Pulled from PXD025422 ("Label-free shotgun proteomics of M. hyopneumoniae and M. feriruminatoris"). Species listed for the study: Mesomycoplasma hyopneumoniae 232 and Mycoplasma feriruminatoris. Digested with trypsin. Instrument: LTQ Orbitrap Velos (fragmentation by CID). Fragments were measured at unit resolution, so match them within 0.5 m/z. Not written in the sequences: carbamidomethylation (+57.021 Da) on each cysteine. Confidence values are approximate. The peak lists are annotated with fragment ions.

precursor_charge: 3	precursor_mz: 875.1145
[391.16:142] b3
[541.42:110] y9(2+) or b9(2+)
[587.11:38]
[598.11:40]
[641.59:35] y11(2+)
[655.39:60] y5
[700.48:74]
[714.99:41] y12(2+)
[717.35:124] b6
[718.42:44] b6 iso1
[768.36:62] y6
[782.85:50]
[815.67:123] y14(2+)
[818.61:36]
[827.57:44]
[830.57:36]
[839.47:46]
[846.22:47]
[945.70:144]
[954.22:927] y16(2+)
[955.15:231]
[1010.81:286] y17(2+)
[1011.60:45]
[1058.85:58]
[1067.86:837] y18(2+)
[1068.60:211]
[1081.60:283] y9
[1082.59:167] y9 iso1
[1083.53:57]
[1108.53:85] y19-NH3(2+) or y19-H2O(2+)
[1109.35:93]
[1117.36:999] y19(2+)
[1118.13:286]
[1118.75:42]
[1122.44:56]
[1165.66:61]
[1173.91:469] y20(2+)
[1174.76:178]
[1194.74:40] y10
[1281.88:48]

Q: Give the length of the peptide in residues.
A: 22 residues in total.

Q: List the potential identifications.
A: NYIVNLYNSNFSLPSEITEHLR 99%

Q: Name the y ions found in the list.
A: y5, y6, y9, y10, y11, y12, y14, y16, y17, y18, y19 and y20.